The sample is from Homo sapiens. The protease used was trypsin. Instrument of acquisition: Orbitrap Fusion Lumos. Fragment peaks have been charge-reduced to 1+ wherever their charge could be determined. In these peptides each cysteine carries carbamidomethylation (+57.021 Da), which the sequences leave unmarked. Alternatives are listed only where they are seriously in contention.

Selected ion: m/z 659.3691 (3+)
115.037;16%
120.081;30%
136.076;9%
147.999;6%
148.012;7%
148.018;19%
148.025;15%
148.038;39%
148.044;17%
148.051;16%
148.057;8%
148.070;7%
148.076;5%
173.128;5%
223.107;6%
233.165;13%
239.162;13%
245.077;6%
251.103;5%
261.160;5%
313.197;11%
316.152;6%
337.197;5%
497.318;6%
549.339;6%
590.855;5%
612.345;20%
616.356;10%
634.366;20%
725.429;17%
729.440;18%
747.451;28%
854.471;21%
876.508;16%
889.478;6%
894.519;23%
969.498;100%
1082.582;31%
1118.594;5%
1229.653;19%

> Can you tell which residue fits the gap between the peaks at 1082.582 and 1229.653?
The spacing comes out at 147.071. That corresponds to phenylalanine (F), residue mass 147.068.

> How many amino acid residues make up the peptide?
18 residues in total.

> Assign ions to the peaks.
313.197: y3 +GTK(+8) | 497.318: y5 +AI | 612.345: y6 +D | 725.429: y7 +L | 854.471: y8 +E | 969.498: y9 +D | 1082.582: y10 +I | 1229.653: y11 +F | 337.197: b3 +EK(+8)A | 634.366: b6 +PSI | 747.451: b7 +I | 894.519: b8 +F | 616.356: b6-H2O | 729.440: b7-H2O | 876.508: b8-H2O | 233.165: int(IF-CO) | 245.077: int(DE) | 261.160: int(IF) | 120.081: immonium F

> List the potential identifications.
EK(+8)APSIIFIDELDAIGTK(+8) (confidence 99%)

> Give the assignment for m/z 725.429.
The peak at m/z 725.429 is y7: the last 7 residues (LDAIGTK), charge 1+.

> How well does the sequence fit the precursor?
The m/z should be 659.3689 in theory, so the error is +0.3 ppm.

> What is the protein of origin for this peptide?
26S proteasome regulatory subunit 6A (PSMC3, P17980), residues 277 to 294.

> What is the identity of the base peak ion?
The identity of the m/z 969.498 peak is y9: the last 9 residues (DELDAIGTK), charge 1+.